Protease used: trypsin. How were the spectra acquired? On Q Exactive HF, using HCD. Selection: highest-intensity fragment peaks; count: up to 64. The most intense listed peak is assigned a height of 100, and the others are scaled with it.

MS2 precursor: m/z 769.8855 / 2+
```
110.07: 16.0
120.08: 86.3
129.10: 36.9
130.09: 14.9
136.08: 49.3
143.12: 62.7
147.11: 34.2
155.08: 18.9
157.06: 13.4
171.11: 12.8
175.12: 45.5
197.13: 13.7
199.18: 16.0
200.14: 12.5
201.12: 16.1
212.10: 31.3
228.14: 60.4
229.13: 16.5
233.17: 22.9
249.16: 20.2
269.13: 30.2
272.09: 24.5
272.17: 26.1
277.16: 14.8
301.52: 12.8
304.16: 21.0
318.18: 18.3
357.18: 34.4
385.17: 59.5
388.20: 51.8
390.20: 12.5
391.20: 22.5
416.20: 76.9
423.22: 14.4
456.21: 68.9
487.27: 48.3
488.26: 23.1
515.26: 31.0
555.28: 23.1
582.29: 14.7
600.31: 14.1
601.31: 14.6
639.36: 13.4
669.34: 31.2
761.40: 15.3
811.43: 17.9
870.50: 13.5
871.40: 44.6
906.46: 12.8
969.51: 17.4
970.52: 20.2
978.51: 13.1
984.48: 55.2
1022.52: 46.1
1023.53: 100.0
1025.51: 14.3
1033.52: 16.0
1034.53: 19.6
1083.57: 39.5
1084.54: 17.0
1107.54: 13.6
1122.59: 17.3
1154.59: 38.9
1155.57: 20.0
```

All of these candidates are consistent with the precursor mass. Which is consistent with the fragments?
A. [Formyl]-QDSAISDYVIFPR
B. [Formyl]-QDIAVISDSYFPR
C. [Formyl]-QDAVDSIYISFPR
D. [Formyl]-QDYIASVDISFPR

Answer: B

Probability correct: 90%
Ion assignments:
175.12  y1 +R
272.17  y2 +P
669.34  y5 +SYF
871.40  y7 +SD
984.48  y8 +I
1083.57  y9 +V
1154.59  y10 +A
157.06  b1 +[Formyl]-Q
272.09  b2 +D
385.17  b3 +I
456.21  b4 +A
555.28  b5 +V
357.18  a3
120.08  immonium F
136.08  immonium Y